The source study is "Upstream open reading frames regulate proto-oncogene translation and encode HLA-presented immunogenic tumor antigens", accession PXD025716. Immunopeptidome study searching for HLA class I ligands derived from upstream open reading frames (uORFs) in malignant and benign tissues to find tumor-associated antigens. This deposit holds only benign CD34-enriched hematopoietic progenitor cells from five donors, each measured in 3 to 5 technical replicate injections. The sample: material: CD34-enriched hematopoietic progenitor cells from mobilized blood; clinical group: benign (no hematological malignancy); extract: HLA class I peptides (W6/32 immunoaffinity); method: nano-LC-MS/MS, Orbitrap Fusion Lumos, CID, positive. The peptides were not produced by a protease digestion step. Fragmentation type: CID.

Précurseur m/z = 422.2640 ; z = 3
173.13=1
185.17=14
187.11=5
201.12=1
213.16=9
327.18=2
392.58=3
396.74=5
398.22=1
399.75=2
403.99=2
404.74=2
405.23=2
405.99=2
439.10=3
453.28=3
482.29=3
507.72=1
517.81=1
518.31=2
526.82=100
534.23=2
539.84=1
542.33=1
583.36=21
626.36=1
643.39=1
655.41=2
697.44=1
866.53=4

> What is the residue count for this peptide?
11 amino acid residues.

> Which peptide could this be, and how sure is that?
VLFLHIKNLPA
Reliability: confident

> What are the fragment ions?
{"a2": 185.17, "y2": 187.11, "b2": 213.16, "y7²⁺": 396.74, "internal-FLH": 398.22, "y8²⁺": 453.28, "y9-NH3²⁺": 518.31, "y9²⁺": 526.82, "b9²⁺": 539.84, "y5": 542.33, "y10²⁺": 583.36, "y6": 655.41}

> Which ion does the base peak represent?
m/z 526.82, ion y9²⁺, the last 9 residues (FLHIKNLPA), charge 2+.